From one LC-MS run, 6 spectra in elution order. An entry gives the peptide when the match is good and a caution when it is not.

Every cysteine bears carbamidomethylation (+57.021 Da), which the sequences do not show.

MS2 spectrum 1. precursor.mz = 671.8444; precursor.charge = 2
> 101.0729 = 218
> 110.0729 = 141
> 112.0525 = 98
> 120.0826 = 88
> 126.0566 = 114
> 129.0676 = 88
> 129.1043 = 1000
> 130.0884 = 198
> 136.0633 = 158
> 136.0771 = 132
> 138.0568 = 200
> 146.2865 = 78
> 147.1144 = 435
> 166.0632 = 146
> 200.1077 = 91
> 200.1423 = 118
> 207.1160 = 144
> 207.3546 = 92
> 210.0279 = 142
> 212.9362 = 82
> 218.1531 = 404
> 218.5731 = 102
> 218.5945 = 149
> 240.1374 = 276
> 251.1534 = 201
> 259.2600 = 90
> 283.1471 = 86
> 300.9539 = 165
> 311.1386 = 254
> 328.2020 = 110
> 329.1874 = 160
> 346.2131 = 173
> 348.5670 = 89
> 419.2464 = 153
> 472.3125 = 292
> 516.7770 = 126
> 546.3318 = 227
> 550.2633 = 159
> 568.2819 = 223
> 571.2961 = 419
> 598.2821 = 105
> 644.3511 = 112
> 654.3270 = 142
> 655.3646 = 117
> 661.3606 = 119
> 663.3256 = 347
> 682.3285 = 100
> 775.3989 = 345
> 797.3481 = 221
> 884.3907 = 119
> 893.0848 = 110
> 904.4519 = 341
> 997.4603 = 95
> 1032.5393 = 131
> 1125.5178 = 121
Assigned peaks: [(147.1144, "y1"), (218.1531, "y2"), (346.2131, "y3"), (546.3318, "y5"), (661.3606, "y6"), (775.3989, "y7"), (904.4519, "y8"), (1032.5393, "y9"), (516.7770, "y9 2+"), (311.1386, "b3"), (568.2819, "b5"), (682.3285, "b6"), (797.3481, "b7"), (884.3907, "b8"), (997.4603, "b9"), (1125.5178, "b10"), (129.1043, "y1-H2O"), (130.0884, "y1-NH3"), (200.1423, "y2-H2O"), (328.2020, "y3-H2O"), (329.1874, "y3-NH3"), (550.2633, "b5-H2O"), (283.1471, "a3"), (654.3270, "a6"), (663.3256, "p-NH3 2+"), (200.1077, "int. AQ"), (101.0729, "Q immonium")]
Interpretation: [Glu->pyro-Glu]-EAQKENDSLQAK - 75%; else something else - 25%

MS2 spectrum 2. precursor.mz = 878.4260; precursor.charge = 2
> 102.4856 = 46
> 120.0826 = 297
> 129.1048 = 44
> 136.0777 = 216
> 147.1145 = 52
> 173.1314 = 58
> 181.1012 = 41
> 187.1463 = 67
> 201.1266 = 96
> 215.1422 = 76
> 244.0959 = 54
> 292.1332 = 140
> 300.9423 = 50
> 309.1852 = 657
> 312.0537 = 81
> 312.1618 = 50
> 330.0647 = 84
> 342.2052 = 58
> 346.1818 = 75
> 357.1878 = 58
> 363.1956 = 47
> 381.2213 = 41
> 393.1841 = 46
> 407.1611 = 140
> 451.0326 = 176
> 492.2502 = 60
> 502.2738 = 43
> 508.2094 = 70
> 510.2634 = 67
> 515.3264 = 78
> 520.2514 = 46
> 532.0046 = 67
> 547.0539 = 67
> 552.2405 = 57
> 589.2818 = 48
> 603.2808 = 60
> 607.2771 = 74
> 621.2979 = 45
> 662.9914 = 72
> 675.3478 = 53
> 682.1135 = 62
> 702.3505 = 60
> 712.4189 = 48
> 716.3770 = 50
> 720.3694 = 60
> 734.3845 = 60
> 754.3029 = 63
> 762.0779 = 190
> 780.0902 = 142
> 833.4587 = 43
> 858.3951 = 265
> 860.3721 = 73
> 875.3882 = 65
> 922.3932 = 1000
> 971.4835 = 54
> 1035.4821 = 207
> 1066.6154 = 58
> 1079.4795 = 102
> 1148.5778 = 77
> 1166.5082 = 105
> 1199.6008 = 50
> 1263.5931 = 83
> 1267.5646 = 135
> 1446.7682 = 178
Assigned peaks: [(147.1145, "y1"), (552.2405, "y4"), (754.3029, "y6"), (922.3932, "y8"), (1035.4821, "y9"), (1148.5778, "y10"), (1263.5931, "y11"), (201.1266, "b2"), (492.2502, "b4"), (607.2771, "b5"), (720.3694, "b6"), (833.4587, "b7"), (129.1048, "y1-H2O"), (858.3951, "y8-CH4SO"), (971.4835, "y9-CH4SO"), (1199.6008, "y11-CH4SO"), (346.1818, "b3-H2O"), (702.3505, "b6-H2O"), (173.1314, "a2"), (342.2052, "int. DLL"), (393.1841, "int. TYQ"), (407.1611, "int. YQD"), (508.2094, "int. TYQD"), (136.0777, "Y immonium")]
Interpretation: VTYQDLLPASDM[Oxidation]EEK picked at isotope +1 - 99%

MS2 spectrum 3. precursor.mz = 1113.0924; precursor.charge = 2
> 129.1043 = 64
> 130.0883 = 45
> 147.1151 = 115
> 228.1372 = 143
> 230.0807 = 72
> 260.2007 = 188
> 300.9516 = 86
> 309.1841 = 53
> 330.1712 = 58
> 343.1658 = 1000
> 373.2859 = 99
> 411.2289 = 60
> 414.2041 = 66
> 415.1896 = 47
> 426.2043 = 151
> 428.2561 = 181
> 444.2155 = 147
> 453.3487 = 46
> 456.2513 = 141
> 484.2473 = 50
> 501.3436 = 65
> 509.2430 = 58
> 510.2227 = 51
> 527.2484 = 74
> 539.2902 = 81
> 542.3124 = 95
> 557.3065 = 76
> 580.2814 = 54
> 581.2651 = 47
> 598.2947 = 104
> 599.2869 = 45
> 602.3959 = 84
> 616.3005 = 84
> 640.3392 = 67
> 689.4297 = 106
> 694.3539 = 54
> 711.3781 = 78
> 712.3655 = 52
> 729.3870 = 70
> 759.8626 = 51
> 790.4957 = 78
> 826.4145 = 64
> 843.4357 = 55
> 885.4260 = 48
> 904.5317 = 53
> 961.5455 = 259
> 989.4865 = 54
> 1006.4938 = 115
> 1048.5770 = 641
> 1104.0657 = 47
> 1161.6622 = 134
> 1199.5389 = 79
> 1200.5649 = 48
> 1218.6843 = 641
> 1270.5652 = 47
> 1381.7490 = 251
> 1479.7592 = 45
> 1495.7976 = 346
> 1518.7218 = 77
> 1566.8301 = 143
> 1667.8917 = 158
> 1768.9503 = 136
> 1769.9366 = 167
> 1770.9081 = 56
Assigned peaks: [(147.1151, "y1"), (260.2007, "y2"), (373.2859, "y3"), (501.3436, "y4"), (602.3959, "y5"), (689.4297, "y6"), (961.5455, "y9"), (1048.5770, "y10"), (1161.6622, "y11"), (1218.6843, "y12"), (1381.7490, "y13"), (1495.7976, "y14"), (1566.8301, "y15"), (1667.8917, "y16"), (228.1372, "b2"), (343.1658, "b3"), (456.2513, "b4"), (557.3065, "b5"), (729.3870, "b7"), (843.4357, "b8"), (1006.4938, "b9"), (129.1043, "y1-H2O"), (130.0883, "y1-NH3"), (539.2902, "b5-H2O"), (640.3392, "b6-H2O"), (711.3781, "b7-H2O"), (712.3655, "b7-NH3"), (1518.7218, "b15-NH3"), (428.2561, "a4"), (230.0807, "int. ND"), (330.1712, "int. DIT"), (444.2155, "int. NDIT")]
Interpretation: INDITTANYGISGNTSTQILK picked at isotope +1 - 99%

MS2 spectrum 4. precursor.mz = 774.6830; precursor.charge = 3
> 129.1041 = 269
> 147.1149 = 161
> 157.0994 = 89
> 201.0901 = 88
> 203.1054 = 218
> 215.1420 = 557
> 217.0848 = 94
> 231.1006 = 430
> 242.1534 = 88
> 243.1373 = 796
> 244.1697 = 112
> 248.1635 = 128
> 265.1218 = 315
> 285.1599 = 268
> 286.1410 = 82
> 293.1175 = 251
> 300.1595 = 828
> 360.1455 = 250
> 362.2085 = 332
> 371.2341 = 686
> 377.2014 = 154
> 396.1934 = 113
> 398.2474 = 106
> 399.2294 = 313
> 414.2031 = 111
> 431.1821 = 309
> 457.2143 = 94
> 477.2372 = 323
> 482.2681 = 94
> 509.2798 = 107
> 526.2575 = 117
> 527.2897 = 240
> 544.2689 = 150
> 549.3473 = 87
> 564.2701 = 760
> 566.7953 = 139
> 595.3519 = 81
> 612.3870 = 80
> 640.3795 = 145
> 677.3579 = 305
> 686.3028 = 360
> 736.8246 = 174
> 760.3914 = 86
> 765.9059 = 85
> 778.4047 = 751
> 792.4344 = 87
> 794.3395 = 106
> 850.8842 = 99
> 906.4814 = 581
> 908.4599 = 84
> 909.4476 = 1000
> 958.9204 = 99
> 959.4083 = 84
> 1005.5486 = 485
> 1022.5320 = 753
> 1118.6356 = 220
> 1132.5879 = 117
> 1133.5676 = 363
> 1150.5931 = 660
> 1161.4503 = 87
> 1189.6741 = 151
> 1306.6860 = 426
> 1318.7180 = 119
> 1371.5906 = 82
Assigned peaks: [(377.2014, "y3"), (1161.4503, "y11"), (1371.5906, "y13"), (686.3028, "y13 2+"), (736.8246, "y14 2+"), (794.3395, "y15 2+"), (850.8842, "y16 2+"), (958.9204, "y18 2+"), (293.1175, "b2"), (265.1218, "a2")]
Interpretation: EYLSELDTPIGDGDHGMN[Deamidated]MAR - 80%; else something else - 20%

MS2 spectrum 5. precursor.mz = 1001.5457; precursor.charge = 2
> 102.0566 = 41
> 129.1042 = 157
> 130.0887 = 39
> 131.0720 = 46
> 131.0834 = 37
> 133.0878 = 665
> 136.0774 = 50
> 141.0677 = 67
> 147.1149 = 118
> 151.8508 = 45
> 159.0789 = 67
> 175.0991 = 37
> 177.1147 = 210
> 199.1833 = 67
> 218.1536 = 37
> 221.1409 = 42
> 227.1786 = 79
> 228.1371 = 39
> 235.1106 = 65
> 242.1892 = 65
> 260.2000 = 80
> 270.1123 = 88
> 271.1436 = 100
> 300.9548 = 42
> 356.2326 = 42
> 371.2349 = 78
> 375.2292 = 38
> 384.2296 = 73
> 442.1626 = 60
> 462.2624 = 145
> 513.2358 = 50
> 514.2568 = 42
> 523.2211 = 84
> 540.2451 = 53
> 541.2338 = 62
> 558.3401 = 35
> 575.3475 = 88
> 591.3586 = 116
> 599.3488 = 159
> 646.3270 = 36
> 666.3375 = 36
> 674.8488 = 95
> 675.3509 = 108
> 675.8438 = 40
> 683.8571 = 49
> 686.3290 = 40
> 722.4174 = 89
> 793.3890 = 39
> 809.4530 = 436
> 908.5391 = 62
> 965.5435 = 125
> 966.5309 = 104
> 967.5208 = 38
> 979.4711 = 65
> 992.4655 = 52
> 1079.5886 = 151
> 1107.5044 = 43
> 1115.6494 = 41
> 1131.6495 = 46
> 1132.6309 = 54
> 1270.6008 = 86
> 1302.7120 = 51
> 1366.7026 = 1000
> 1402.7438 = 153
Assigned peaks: [(147.1149, "y1"), (218.1536, "y2"), (591.3586, "y5"), (1402.7438, "y12"), (242.1892, "b2"), (371.2349, "b3"), (599.3488, "b5"), (129.1042, "y1-H2O"), (130.0887, "y1-NH3"), (102.0566, "E immonium"), (136.0774, "Y immonium")]
Interpretation: LKELDPSYTSLYPYLAK picked at isotope +1 - 70%; else something else - 30%

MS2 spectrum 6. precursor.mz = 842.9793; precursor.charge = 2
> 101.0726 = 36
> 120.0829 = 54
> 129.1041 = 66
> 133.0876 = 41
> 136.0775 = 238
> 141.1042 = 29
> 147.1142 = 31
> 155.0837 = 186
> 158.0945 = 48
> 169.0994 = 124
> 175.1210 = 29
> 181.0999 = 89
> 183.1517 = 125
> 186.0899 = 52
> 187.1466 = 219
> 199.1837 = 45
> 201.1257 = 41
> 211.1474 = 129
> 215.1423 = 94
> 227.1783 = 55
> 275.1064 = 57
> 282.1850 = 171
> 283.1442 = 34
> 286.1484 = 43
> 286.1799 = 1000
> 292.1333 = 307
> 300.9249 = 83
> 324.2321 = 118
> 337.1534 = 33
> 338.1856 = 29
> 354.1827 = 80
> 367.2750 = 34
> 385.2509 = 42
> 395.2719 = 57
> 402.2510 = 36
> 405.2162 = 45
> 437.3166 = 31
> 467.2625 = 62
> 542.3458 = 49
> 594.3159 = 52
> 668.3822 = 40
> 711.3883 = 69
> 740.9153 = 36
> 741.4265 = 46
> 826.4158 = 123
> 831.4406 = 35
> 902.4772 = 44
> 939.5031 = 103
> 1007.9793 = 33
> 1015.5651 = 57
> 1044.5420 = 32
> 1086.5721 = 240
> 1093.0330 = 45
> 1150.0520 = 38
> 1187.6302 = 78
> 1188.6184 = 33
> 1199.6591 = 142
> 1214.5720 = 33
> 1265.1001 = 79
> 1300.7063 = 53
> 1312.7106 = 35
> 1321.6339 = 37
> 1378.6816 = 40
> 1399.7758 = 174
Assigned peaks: [(286.1799, "y3"), (385.2509, "y4"), (668.3822, "b6"), (831.4406, "b7"), (902.4772, "b8"), (1015.5651, "b9"), (1187.6302, "b11"), (594.3159, "b11 2+"), (1300.7063, "b12"), (1399.7758, "b13"), (405.2162, "int. YAIG"), (136.0775, "Y immonium")]
Interpretation: TNKPNIYAIGDIVPGL - 90%

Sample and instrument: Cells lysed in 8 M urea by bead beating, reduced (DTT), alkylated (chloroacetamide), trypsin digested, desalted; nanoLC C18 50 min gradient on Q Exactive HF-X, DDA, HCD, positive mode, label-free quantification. Conditions of this sample: material: bacterial cells; medium: meat simulation medium; time: exponential growth phase. The peptides result from digestion with trypsin. Acquisition: HCD on Q Exactive HF-X.